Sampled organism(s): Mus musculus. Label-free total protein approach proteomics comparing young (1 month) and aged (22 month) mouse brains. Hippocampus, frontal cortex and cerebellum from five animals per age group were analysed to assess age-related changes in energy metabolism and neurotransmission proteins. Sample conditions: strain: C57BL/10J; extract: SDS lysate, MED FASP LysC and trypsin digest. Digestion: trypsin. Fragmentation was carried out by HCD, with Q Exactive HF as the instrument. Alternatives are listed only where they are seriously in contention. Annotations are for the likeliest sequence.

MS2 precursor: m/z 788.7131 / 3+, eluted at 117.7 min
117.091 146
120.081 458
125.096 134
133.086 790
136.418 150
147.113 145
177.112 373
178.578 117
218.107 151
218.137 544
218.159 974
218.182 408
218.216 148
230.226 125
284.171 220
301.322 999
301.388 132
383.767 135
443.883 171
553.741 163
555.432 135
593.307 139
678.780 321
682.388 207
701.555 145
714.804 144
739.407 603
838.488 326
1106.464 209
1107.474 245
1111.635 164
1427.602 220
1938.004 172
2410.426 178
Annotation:
120.08 → imm. F
147.11 → y1
284.17 → y2
553.74 → b10 2+
678.78 → b12 2+
682.39 → y6
739.41 → y7
838.49 → y8
1106.46 → b10
1107.47 → b10 iso1
1427.60 → b13
Best match: DGDGRISFEEFCAVVGGLDIHK, probable
Elemental formula: C103H158N28O34S
Theoretical neutral mass: 2363.1216 Da
Intensity explained: 32%
Cleavages seen: 8 of 21
Source protein: Calcineurin subunit B type 1 (Ppp3r1, Q63810)
Position in protein: 143-164
Taxon: Mus musculus
Neutral mass: 2363.117 Da
Order taken from the database: D1-E10, F11-C12, G17-I20